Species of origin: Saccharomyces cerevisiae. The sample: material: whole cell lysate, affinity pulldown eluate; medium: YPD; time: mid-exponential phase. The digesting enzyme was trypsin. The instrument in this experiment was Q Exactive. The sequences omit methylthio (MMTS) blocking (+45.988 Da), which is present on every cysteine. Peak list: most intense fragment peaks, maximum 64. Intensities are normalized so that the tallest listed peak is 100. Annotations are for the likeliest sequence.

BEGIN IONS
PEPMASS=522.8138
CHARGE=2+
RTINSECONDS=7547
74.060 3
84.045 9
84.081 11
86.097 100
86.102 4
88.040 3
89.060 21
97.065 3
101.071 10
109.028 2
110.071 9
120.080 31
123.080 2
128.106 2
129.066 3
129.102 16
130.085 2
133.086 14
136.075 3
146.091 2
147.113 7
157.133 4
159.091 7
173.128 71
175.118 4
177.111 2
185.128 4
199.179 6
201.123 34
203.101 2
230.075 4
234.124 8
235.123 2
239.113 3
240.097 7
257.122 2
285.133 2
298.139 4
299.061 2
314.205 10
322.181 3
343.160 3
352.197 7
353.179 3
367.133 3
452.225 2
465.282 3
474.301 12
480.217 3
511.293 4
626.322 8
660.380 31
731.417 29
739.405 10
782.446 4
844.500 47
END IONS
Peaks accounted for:
74.060: a1
86.097: immonium L/I
157.133: internal-LA-CO
159.091: immonium W
173.128: a2
175.118: y1
185.128: internal-LA
201.123: b2
314.205: b3
322.181: y5-NH3^2
474.301: y4
660.380: y5
731.417: y6
739.405: b7-H2O
844.500: y7
Interpretation: TVLAWSVIR
Reliability: 0.99
Mods: none | Elemental formula: C49H81N13O12 | Calculated monoisotopic mass: 1043.6128 Da | Precursor mass error: +0.3 ppm | Intensity explained: 60% | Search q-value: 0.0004 | Source protein: Uridine permease (FUI1, P38196) | Location: 326-334 | Precursor neutral mass: 1043.613 Da | Order taken from the database: T1-V2, S6-I8